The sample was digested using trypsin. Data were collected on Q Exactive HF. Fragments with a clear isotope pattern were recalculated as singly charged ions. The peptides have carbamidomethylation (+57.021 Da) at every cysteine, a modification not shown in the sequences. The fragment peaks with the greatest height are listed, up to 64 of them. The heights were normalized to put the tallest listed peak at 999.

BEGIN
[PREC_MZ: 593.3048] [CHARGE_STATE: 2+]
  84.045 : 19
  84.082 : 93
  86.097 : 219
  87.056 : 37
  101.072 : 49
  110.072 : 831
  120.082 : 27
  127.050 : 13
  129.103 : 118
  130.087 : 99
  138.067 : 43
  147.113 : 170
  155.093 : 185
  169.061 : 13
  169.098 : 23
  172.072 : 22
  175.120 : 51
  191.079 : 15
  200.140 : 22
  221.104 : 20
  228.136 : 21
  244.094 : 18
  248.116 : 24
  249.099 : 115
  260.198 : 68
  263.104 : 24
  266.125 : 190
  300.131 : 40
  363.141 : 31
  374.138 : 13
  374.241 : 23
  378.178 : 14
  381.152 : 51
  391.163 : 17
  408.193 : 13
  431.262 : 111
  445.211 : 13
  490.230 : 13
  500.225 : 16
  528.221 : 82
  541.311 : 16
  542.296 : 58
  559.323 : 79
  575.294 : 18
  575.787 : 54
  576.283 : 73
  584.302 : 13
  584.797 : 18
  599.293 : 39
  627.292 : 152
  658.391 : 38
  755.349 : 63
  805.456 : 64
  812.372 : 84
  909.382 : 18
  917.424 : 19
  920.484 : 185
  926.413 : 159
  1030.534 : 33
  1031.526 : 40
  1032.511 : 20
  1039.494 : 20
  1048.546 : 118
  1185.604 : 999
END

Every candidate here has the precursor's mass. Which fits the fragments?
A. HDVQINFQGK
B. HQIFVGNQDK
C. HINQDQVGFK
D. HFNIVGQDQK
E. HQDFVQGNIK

Candidate E. b and y ions matched: 3 for A, 5 for B, 3 for C, 3 for D and 18 for E.

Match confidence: almost certain, 99%
Peak labels: 84.045 -> Imm-Q-NH3, 84.082 -> Imm-K-NH3, 86.097 -> Imm-L/I, 87.056 -> Imm-N, 101.072 -> Imm-Q, 110.072 -> Imm-H, 120.082 -> Imm-F, 129.103 -> y(1)-H2O, 130.087 -> y(1)-NH3, 147.113 -> y(1), 172.072 -> internal GN, 200.140 -> internal VQ-CO, 228.136 -> internal VQ, 244.094 -> internal QD, 248.116 -> b(2)-H2O, 249.099 -> b(2)-NH3, 260.198 -> y(2), 263.104 -> internal DF, 266.125 -> b(2), 300.131 -> internal QGN, 363.141 -> b(3)-H2O, 374.241 -> y(3), 378.178 -> b(6)^2, 381.152 -> b(3), 391.163 -> internal QDF, 431.262 -> y(4), 490.230 -> internal QDFV, 500.225 -> a(4), 528.221 -> b(4), 542.296 -> y(5)-NH3, 559.323 -> y(5), 584.302 -> parent-H2O^2, 584.797 -> parent-NH3^2, 599.293 -> a(5), 627.292 -> b(5), 658.391 -> y(6), 755.349 -> b(6), 805.456 -> y(7), 812.372 -> b(7), 909.382 -> b(8)-NH3, 920.484 -> y(8), 926.413 -> b(8), 1030.534 -> y(9)-H2O, 1031.526 -> y(9)-NH3, 1039.494 -> b(9), 1048.546 -> y(9), 1185.604 -> parent